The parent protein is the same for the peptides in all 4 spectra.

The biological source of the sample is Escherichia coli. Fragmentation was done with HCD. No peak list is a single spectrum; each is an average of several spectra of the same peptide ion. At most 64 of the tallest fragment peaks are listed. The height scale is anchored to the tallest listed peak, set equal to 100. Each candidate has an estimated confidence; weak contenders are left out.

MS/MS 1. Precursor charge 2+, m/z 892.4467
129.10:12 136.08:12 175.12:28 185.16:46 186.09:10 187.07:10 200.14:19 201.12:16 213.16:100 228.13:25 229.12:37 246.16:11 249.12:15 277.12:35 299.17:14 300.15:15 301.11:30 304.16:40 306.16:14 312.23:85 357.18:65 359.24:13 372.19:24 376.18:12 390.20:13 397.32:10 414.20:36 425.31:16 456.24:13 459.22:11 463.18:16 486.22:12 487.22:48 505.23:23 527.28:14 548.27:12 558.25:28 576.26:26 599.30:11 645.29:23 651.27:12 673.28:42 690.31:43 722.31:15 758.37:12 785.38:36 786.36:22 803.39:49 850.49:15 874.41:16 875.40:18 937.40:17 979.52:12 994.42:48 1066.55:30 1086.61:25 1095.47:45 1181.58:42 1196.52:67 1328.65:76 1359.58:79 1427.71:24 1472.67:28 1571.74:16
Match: VEQVFDSETNYILAR
Certainty: 99%
Interpreted peaks: 1328.65 -> y11 | 357.18 -> b3 | 1181.58 -> y10 | 229.12 -> b2 | 1066.55 -> y9 | 175.12 -> y1 | 1427.71 -> y12 | 201.12 -> a2 | 456.24 -> b4 | 359.24 -> y3 | 136.08 -> imm(Y) | 979.52 -> y8 | 246.16 -> y2

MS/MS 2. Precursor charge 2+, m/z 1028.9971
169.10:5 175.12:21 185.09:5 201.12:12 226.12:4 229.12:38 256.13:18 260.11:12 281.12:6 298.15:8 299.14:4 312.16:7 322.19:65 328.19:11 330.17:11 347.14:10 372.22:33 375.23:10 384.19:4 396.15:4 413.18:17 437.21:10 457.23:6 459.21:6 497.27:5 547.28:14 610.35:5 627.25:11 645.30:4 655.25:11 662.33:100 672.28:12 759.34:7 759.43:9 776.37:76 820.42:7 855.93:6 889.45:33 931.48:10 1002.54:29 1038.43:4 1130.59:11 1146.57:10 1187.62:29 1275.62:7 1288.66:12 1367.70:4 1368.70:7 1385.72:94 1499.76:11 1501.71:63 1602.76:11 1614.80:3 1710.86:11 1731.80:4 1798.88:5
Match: VC[+57.0215]SPNNPTGQLINPQDFR
Certainty: 99%
Interpreted peaks: 662.33 -> y5 | 1385.72 -> y12 | 776.37 -> y6 | 322.19 -> y2 | 889.45 -> y7 | 1187.62 -> y10 | 1002.54 -> y8 | 175.12 -> y1 | 256.13 -> int PTG | 413.18 -> int SPNN | 1288.66 -> y11 | 260.11 -> b2 | 672.28 -> b6 | 1499.76 -> y13 | 1602.76 -> b15-H2O | 1130.59 -> y9 | 1710.86 -> y15 | 655.25 -> b6-NH3 | 347.14 -> b3 | 437.21 -> y3 | 1368.70 -> y12-NH3 | 759.34 -> y6-NH3 | 855.93 -> y15++ | 281.12 -> int SPN-H2O | 497.27 -> int PTGQL | 610.35 -> int PTGQLI | 185.09 -> int SP | 226.12 -> int PQ | 299.14 -> int SPN | 1038.43 -> b10-NH3 | 645.30 -> y5-NH3 | 384.19 -> int PTGQ | 1367.70 -> y12-H2O

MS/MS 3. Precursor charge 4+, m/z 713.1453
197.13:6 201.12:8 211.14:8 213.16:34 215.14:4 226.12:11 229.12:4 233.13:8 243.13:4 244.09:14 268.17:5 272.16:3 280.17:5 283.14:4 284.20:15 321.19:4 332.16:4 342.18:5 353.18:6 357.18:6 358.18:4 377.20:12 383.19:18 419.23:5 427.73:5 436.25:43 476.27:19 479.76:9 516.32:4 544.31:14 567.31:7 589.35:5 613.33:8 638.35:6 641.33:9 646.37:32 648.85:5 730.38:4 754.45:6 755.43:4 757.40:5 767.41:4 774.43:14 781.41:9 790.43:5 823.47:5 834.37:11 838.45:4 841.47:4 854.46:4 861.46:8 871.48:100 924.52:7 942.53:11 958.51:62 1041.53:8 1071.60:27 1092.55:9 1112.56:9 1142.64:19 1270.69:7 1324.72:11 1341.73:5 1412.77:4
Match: VIAPYPLSTPVADIAAQALSPQGIVAMR
Certainty: 99%
Interpreted peaks: 871.48 -> y8 | 958.51 -> y9 | 436.25 -> y8++ | 213.16 -> b2 | 646.37 -> y6 | 1071.60 -> y10 | 476.27 -> y4 | 1142.64 -> y11 | 383.19 -> int PVAD | 284.20 -> b3 | 544.31 -> b5 | 774.43 -> y7 | 377.20 -> y3 | 942.53 -> b9 | 1324.72 -> b13 | 226.12 -> int PQ | 479.76 -> y9++ | 211.14 -> int PL | 201.12 -> int LS | 567.31 -> int PVADIA | 1270.69 -> y12 | 924.52 -> b9-H2O | 754.45 -> b7 | 197.13 -> int PV | 342.18 -> int AAQA | 757.40 -> y7-NH3 | 1341.73 -> y13 | 268.17 -> int PVA | 823.47 -> b8-H2O | 427.73 -> y8-NH3++ | 589.35 -> y5 | 332.16 -> int APY | 358.18 -> int PYP | 1412.77 -> y14 | 516.32 -> a5 | 229.12 -> int DI | 283.14 -> int PQG | 854.46 -> y8-NH3 | 272.16 -> int ALS

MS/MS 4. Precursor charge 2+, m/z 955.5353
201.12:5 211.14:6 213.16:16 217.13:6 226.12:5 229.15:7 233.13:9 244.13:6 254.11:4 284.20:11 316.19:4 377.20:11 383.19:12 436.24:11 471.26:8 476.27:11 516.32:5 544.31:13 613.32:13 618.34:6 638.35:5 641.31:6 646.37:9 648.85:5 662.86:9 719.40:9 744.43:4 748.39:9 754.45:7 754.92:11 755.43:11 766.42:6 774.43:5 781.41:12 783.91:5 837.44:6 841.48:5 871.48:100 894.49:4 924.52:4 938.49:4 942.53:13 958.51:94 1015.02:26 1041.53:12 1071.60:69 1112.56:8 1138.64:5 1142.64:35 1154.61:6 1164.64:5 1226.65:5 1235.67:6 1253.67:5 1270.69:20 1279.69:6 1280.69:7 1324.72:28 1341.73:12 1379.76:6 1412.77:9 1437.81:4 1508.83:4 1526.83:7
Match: VIAPYPLSTPVADIAAQAL
Certainty: 99%
Interpreted peaks: 871.48 -> y9 | 1324.72 -> b13 | 213.16 -> b2 | 942.53 -> b9 | 544.31 -> b5 | 383.19 -> int PVAD | 284.20 -> b3 | 471.26 -> int PYPL | 754.45 -> b7 | 516.32 -> a5 | 841.48 -> b8 | 1138.64 -> b11 | 1437.81 -> b14 | 924.52 -> b9-H2O | 1508.83 -> b15

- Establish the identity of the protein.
  Histidinol-phosphate aminotransferase (hisC, P06986).

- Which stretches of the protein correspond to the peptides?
  VCSPNNPTGQLINPQDFR (152-169), VIAPYPLSTPVADIAAQAL (239-257), VIAPYPLSTPVADIAAQALSPQGIVAMR (239-266), VEQVFDSETNYILAR (289-303).

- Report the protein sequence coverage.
  They cover 61 of 356 residues (17%).